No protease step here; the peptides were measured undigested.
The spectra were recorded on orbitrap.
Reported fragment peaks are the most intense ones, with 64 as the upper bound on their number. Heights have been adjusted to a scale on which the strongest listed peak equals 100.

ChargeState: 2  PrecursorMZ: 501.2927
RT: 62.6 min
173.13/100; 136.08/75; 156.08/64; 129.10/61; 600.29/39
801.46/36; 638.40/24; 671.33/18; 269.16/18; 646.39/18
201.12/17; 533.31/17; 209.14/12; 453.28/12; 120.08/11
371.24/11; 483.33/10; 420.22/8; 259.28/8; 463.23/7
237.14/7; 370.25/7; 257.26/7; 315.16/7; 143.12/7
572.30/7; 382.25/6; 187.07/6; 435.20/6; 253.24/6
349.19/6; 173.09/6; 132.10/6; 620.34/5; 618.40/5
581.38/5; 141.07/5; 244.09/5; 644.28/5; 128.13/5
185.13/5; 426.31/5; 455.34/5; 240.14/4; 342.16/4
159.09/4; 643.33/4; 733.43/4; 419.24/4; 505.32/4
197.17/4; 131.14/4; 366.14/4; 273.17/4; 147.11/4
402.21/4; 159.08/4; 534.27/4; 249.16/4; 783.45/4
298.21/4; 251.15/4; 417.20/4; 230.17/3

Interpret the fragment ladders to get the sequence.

The precursor appears at m/z 501.2927 with charge 2+; its neutral mass is 1000.571 Da.

y ions, from the C-terminus, starting at water plus a proton (19.018):
y1 156.08: +137.06 = H
y2 269.16: +113.08 = L/I
y3 382.25: +113.09 = L/I
y4 453.28: +71.03 = A
y5 581.38: +128.10 = K
y6 638.40: +57.02 = G
y7 801.46: +163.06 = Y
Mass difference, last y ion to MH+: 200.12 = maybe L/I + S, or T + V; order not shown

b series | from N-terminus | start H+ (1.007):
b2 201.12: +200.11 = maybe L/I + S, or T + V; order not shown
b? 620.34: +419.22 = a gap (residues unknown)
b? 733.43: +113.09 = L/I
Gap from the last b ion to MH+ - H2O: 250.14 = maybe H + L/I; order not shown

So far the sequence reads [200.11 Da]YGKALLH, with masses in place of the unread parts. Any L could be I.

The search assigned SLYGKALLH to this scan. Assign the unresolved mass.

Gap 200.11 -> SL (200.116)
Calculated mass 1000.571 Da; observed 1000.571 Da.

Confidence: firm, 99%
Marked peaks:
m/z 136.08: immonium Y
m/z 156.08: y1
m/z 173.13: a2
m/z 185.13: internal-AL
m/z 201.12: b2
m/z 251.15: y2-H2O
m/z 269.16: y2
m/z 298.21: internal-ALL
m/z 349.19: internal-YGK
m/z 370.25: internal-GKAL
m/z 382.25: y3
m/z 420.22: internal-YGKA
m/z 426.31: internal-KALL
m/z 453.28: y4
m/z 581.38: y5
m/z 620.34: b6
m/z 638.40: y6
m/z 733.43: b7
m/z 801.46: y7